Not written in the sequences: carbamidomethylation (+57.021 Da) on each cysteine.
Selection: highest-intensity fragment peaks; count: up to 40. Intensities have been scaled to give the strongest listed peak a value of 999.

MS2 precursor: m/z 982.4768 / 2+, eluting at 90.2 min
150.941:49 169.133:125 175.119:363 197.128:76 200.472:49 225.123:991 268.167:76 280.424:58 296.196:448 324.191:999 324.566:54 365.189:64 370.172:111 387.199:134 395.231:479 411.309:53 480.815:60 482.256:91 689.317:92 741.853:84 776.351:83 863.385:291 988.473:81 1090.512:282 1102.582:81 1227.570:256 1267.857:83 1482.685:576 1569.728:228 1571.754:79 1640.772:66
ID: [Formyl]-VPVASPSAHNISSSSGAPDR (0.90)
Modified residues: formylation on the N-terminus
Molecular formula: C81H130N26O31
Error: -0.2 ppm
Cleavages seen: 12 of 19
Protein: Serine/threonine-protein kinase MARK2 (Mark2, Q05512)
Position in protein: 562-581
Protein's organism: Mus musculus
Stretches of unproven order: V1-P2, P6-A8, S14-A17, P18-D19
Labelled peaks:
| m/z | ion |
|---|---|
| 175.119 | y_1 |
| 197.128 | a_2 |
| 225.123 | b_2 |
| 268.167 | internal-PVA |
| 296.196 | a_3 |
| 324.191 | b_3 |
| 370.172 | y_3-NH3 |
| 387.199 | y_3 |
| 395.231 | b_4 |
| 482.256 | b_5 |
| 689.317 | y_7 |
| 741.853 | y_15^2 |
| 776.351 | y_8 |
| 863.385 | y_9 |
| 988.473 | b_10 |
| 1090.512 | y_11 |
| 1227.570 | y_12 |
| 1482.685 | y_15 |
| 1569.728 | y_16 |
| 1640.772 | y_17 |

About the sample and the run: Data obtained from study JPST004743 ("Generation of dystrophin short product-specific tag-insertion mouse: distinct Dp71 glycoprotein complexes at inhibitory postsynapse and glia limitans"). The biological source of the sample is Mus musculus. Proteolytic enzyme: trypsin. Instrument used: Q Exactive. Fragmentation used: HCD.